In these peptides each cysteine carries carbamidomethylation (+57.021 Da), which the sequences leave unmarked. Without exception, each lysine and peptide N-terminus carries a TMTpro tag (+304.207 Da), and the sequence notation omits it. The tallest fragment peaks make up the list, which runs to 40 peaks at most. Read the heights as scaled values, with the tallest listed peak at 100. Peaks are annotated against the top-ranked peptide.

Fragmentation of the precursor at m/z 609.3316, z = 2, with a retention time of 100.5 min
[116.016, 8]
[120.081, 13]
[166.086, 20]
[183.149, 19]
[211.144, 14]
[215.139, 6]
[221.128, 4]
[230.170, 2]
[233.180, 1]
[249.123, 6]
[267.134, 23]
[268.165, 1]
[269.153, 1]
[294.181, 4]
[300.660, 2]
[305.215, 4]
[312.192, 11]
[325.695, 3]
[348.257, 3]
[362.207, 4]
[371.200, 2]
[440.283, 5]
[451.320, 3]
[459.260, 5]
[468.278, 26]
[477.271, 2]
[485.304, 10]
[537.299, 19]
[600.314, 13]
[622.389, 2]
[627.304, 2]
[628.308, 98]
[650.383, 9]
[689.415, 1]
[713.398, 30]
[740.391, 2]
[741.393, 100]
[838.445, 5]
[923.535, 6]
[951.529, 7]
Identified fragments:
| m/z | ion |
|---|---|
| 166.086 | y1 |
| 267.134 | y2 |
| 477.271 | y4 |
| 468.278 | b1 |
| 628.308 | b2 |
| 741.393 | b3 |
| 838.445 | b4 |
| 951.529 | b5 |
| 249.123 | y2-H2O |
| 362.207 | y3-H2O |
| 459.260 | y4-H2O |
| 440.283 | a1 |
| 600.314 | a2 |
| 713.398 | a3 |
| 923.535 | a5 |
| 183.149 | int. LP-CO |
| 211.144 | int. LP |
| 215.139 | int. LT |
| 294.181 | int. PLT-H2O |
| 312.192 | int. PLT |
| 120.081 | imm. F |
| 305.215 | whole tag |
Candidate: YCLPLTF
ID confidence: 99%
Not ruled out: n/a
Elemental formula: C52[13C]7H89N9[15N]2O14S; Calculated monoisotopic mass: 1216.6487 Da; Taxon: Rattus norvegicus; Peptide ends: one end was not made by the enzyme; Order not fixed by the main ion series: none

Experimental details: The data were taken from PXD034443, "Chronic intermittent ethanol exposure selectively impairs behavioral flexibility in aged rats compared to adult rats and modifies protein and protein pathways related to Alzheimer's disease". The sample was sourced from Rattus norvegicus. The sample: material: hippocampus; time: aged (70 weeks old at start); tmt mix: ethanol gavage and water gavage rats; fraction: 13. The digesting enzyme was trypsin. Data acquired on Q Exactive HF.